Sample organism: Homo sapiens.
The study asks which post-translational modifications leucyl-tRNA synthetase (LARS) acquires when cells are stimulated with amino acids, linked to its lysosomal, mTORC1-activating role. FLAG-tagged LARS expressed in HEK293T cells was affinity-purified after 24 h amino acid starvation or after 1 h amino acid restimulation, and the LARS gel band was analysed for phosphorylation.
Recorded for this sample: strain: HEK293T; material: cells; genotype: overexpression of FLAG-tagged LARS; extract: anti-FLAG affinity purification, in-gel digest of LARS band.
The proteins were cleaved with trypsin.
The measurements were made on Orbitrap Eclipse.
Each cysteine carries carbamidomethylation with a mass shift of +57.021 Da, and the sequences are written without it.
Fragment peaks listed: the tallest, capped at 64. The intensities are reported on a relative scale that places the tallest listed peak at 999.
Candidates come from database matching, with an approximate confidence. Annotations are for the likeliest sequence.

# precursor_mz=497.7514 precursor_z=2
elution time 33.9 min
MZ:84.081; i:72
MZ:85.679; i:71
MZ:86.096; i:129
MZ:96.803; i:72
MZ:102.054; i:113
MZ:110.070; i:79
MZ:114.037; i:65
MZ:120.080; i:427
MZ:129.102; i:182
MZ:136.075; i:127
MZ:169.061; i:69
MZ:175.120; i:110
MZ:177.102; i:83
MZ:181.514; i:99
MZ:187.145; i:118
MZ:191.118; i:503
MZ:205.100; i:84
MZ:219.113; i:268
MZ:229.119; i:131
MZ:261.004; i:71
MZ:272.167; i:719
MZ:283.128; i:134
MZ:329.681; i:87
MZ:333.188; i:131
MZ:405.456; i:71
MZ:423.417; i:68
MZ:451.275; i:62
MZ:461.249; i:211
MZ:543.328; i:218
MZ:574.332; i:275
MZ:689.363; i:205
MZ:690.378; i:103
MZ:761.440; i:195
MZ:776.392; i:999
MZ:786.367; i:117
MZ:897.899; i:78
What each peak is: 175.12: y1 +R, 333.19: y3 +TG, 461.25: y4 +Q, 574.33: y5 +I, 689.36: y6 +D, 776.39: y7 +S, 219.11: b2 +AF, 191.12: a2, 229.12: internal DI, 86.10: imm L/I, 120.08: imm F
ID: AFSDIQTGR (secure, 99%)
Chemical formula: C42H67N13O15; Monoisotopic mass: 993.4880 Da; Observed mass: 993.488 Da; Cleavage: one end was not made by the enzyme; Stretches of unproven order: A1-F2, T7-G8